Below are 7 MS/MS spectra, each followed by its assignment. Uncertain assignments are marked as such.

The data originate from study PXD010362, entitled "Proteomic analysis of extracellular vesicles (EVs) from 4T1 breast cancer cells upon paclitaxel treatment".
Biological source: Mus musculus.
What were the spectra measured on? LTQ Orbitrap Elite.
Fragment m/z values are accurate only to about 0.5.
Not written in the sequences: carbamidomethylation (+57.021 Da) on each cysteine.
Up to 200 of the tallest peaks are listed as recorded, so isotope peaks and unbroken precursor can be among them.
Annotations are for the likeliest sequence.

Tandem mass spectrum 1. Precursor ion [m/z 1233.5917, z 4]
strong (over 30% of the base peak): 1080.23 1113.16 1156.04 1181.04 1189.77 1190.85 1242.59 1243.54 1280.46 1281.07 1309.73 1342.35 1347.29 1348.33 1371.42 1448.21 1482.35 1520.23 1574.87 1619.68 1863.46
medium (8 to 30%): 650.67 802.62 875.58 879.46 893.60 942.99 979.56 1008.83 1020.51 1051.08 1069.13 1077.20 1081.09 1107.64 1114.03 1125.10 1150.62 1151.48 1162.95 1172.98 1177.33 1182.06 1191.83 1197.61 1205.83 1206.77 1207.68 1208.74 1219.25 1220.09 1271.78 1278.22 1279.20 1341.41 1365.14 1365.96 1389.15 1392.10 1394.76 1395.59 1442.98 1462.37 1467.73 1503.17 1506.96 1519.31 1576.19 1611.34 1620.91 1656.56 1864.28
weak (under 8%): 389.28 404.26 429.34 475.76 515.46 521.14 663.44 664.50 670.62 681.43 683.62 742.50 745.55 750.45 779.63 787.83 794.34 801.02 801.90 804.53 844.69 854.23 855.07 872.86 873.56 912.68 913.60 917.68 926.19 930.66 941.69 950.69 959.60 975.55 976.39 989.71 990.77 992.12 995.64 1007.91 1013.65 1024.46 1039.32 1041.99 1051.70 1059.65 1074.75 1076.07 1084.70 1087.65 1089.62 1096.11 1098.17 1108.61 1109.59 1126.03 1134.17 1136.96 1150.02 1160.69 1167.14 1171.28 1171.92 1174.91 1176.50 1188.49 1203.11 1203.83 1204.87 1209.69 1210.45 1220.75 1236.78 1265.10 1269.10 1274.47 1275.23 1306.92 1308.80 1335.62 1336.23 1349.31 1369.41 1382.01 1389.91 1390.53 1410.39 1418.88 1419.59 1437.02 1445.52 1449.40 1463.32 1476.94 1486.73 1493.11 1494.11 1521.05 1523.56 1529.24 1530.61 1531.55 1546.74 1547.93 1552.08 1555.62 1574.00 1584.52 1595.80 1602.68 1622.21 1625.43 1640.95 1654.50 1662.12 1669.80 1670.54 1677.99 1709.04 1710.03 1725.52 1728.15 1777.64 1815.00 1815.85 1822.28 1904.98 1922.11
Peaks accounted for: no assignments
Top hit: no reliable match

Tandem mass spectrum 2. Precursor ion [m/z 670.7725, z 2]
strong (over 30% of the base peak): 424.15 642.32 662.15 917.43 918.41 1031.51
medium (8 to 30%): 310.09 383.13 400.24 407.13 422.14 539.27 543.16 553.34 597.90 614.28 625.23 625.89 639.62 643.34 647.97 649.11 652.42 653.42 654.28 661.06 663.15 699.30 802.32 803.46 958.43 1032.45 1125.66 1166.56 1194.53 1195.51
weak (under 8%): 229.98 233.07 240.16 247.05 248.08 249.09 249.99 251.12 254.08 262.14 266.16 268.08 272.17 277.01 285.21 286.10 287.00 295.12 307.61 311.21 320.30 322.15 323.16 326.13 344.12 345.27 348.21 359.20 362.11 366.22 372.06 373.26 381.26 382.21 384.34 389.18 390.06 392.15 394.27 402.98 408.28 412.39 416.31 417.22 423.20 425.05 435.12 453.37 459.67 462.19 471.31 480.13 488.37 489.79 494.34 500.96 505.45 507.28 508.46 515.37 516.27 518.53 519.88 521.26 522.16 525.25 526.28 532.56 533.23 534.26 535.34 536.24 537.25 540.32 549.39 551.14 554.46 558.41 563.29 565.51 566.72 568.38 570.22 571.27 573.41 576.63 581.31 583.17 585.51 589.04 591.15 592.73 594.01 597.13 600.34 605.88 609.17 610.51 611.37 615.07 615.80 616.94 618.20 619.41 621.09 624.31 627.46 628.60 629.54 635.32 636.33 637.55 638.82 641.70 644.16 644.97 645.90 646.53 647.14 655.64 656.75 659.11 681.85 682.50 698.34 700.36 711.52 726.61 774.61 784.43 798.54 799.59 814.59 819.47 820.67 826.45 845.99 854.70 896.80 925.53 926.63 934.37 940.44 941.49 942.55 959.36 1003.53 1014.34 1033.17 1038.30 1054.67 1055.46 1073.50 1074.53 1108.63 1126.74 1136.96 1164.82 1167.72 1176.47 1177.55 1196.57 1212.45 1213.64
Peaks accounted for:
y(2) +YK 310.09
y(3) +N 424.15
y(4) +D 539.27
y(5) +C 699.30
y(7) +CV 958.43
y(8) +D 1073.50
b(2) +[Gln->pyro-Glu]-QR 268.08
b(3) +D 383.13
b(4) +C 543.16
b(5) +V 642.32
b(6) +C 802.32
b(7) +D 917.43
b(8) +N 1031.51
b(9) +Y 1194.53
b(9)++ 597.90
y(3)-NH3 407.13
y(7)-H2O 940.44
b(3)-NH3 366.22
b(4)-H2O 525.25
b(4)-NH3 526.28
b(5)-H2O 624.31
b(5)-NH3 625.23
b(8)-NH3 1014.34
b(9)-H2O 1176.47
a(2) 240.16
a(5) 614.28
prec-H2O++ 662.15
y(3)-NH3 M+1 408.28
y(3) M+1 425.05
y(4) M+1 540.32
b(5) M+1 643.34
y(5) M+1 700.36
b(6) M+1 803.46
b(7) M+1 918.41
y(7) M+1 959.36
b(8) M+1 1032.45
y(8) M+1 1074.53
b(9)-H2O M+1 1177.55
b(9) M+1 1195.51
Top hit: [Gln->pyro-Glu]-QRDCVCDNYK [high, 99%]

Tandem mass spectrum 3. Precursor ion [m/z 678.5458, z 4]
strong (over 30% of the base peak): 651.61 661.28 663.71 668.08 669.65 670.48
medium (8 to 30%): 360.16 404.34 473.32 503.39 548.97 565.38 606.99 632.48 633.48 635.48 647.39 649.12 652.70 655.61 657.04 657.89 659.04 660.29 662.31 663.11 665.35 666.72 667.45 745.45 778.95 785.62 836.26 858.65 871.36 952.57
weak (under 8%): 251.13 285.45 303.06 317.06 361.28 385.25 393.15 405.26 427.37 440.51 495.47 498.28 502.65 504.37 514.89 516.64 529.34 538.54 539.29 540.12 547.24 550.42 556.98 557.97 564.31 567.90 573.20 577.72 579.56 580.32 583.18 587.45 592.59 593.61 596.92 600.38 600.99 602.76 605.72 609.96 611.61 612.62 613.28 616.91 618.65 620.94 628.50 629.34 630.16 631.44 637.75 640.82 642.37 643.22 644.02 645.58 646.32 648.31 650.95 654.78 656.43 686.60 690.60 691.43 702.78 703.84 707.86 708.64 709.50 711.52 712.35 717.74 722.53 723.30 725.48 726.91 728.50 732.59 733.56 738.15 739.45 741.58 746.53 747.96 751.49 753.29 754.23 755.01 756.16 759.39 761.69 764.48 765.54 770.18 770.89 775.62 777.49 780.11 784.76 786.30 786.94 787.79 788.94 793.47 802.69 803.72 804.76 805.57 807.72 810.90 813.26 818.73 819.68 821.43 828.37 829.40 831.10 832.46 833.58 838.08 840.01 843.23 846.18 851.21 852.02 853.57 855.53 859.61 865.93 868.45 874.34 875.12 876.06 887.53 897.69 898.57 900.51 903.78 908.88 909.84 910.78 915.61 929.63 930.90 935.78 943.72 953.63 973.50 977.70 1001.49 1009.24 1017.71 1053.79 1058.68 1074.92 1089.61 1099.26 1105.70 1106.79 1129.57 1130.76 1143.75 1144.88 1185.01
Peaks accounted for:
b(12)++ 651.61
b(15)+++ +LYD 565.38
y(6)-H3PO4 660.29
y(7)-H3PO4++ 404.34
Top hit: RNSCLATANAKDLYDIFYS[Phospho]S[Phospho]GGK [very low, 25%]; or RNSCLATANAKDLYDIFY[Phospho]S[Phospho]SGGK [very low, 15%]; or RNSCLATANAKDLY[Phospho]DIFY[Phospho]SSGGK [very low, 10%]; or RNSCLATANAKDLYDIFY[Phospho]SS[Phospho]GGK [very low, 10%]; or other [low, 40%]

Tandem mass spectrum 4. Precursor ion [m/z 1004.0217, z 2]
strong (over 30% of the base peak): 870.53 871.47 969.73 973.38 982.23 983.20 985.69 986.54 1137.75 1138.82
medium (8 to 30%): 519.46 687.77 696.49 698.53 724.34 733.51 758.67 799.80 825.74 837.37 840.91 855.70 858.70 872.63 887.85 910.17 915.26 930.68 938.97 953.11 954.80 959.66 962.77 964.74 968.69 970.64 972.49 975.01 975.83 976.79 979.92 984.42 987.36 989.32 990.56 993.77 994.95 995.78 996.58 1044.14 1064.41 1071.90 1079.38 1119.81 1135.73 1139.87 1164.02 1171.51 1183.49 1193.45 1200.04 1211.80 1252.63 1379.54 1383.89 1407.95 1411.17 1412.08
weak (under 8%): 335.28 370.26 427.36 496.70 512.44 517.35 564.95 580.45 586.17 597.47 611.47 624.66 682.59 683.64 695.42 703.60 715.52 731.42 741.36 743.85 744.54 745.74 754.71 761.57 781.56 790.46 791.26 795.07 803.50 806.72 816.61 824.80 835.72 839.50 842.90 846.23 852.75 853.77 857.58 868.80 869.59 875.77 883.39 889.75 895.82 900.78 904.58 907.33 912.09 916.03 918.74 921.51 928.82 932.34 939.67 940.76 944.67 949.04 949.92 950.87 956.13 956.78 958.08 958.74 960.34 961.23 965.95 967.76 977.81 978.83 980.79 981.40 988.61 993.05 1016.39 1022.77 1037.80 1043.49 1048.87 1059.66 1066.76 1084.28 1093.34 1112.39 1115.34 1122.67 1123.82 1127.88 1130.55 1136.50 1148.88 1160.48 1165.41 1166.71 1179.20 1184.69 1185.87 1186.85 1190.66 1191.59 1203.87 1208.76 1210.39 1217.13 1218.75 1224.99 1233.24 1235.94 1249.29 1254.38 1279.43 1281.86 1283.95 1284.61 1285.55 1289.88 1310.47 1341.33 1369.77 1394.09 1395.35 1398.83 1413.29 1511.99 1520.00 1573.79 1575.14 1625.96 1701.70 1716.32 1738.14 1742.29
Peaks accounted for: no assignments
Top hit: unidentified

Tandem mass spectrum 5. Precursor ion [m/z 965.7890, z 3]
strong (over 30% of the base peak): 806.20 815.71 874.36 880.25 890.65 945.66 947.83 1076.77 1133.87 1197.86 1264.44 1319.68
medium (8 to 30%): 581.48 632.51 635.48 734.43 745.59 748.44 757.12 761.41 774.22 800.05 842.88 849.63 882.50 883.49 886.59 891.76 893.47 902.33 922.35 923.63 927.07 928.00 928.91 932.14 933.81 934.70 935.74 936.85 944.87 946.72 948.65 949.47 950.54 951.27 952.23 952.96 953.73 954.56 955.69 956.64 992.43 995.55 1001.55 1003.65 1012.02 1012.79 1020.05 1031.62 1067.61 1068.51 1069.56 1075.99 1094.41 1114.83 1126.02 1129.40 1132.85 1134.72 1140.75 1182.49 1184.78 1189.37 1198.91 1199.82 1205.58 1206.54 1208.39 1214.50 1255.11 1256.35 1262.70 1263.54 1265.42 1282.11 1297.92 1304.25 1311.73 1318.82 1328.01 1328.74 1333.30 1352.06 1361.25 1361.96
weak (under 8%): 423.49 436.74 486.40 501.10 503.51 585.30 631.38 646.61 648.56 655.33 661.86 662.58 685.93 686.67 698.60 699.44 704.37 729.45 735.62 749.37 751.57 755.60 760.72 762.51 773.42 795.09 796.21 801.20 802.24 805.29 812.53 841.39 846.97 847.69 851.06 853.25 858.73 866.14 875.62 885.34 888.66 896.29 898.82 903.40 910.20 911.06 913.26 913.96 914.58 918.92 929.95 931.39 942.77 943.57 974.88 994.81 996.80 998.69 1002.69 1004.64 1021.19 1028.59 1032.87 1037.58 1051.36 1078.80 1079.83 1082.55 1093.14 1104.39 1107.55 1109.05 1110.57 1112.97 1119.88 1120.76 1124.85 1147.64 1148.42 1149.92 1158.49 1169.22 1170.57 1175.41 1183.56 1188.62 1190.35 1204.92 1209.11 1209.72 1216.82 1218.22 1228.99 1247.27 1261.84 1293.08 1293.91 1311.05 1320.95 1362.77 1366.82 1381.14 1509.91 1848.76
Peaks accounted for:
y(5) 635.48
y(14)++ 849.63
b(7) 704.37
b(8) +T 805.29
b(10) +LL 1031.62
b(24)++ 1361.25
y(11)-NH3 1319.68
Top hit: TAKGSCVTLLS[Phospho]PS[Phospho]PEGDPRFSFLLR [very low, 25%]; or TAKGS[Phospho]CVTLLSPS[Phospho]PEGDPRFSFLLR [very low, 15%]; or TAKGSCVTLLS[Phospho]PSPEGDPRFS[Phospho]FLLR [very low, 10%]; or TAKGSCVT[Phospho]LLSPS[Phospho]PEGDPRFSFLLR [very low, 10%]; or other [low, 40%]

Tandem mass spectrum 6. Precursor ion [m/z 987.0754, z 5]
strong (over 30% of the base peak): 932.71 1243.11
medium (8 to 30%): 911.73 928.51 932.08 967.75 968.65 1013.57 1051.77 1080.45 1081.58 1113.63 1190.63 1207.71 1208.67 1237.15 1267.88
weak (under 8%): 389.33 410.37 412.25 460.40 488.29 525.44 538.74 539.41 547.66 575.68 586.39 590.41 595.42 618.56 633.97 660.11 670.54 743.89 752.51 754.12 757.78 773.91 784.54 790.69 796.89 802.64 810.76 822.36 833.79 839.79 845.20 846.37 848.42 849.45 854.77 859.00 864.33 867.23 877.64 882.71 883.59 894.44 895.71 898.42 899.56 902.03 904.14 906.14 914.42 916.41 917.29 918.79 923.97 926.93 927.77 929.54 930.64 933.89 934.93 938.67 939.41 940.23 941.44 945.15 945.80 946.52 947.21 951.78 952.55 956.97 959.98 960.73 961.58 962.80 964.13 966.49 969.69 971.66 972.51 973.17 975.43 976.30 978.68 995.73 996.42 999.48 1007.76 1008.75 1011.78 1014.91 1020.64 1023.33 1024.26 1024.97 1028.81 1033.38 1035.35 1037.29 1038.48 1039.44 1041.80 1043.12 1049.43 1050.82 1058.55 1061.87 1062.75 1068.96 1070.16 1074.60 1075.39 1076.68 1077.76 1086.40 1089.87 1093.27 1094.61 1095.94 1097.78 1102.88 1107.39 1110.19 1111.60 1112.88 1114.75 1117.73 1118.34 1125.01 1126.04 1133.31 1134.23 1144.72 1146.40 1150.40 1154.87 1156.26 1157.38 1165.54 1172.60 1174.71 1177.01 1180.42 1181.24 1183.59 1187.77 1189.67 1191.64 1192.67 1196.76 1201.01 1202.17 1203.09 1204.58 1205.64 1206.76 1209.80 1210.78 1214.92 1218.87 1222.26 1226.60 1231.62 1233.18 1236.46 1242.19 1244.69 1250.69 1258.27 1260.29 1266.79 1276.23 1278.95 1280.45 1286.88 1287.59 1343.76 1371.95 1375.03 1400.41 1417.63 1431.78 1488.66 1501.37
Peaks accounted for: no assignments
Top hit: not identified

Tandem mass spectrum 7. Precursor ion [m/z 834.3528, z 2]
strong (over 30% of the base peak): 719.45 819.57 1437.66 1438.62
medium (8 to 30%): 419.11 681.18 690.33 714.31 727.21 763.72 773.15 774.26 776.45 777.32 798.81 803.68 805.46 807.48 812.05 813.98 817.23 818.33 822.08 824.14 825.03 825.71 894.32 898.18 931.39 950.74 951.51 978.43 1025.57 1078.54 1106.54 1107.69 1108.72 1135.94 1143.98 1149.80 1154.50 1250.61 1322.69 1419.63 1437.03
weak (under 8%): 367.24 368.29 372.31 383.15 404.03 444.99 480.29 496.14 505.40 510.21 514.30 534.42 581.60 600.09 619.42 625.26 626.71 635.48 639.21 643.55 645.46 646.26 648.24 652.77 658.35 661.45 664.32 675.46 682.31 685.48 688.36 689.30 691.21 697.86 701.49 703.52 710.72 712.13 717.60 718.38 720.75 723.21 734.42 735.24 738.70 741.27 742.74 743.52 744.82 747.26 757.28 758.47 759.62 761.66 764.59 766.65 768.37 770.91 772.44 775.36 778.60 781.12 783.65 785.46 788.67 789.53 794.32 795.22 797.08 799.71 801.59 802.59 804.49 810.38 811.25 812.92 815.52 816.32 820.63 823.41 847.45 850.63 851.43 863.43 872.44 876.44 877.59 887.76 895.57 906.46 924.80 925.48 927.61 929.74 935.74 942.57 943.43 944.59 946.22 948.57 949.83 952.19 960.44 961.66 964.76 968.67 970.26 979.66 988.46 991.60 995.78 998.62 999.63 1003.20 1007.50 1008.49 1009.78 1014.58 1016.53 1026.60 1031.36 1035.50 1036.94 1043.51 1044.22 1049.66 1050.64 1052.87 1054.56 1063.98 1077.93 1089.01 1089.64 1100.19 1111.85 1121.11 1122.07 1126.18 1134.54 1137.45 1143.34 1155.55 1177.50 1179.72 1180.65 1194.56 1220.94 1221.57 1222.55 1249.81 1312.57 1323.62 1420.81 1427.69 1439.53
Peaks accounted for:
y(6) 690.33
y(8) +GF 894.32
y(9) +M 1025.57
y(10) +E 1154.50
b(4) 514.30
b(6) +EM 774.26
b(8) +GF 978.43
b(9) +K 1106.54
b(10) +D 1221.57
b(11) +T 1322.69
b(12) +D 1437.66
b(12)++ 719.45
y(8)-H2O 876.44
b(3)-H2O 367.24
b(5)-H2O 625.26
b(6)-NH3 757.28
b(8)-H2O 960.44
b(12)-H2O 1419.63
a(9) 1078.54
y(6) M+1 691.21
b(6) M+1 775.36
y(9) M+1 1026.60
y(10) M+1 1155.55
b(10) M+1 1222.55
b(11) M+1 1323.62
b(12)-H2O M+1 1420.81
b(12) M+1 1438.62
Top hit: [Ammonia-loss]-CKLEEMGFKDTDPD [high, 99%]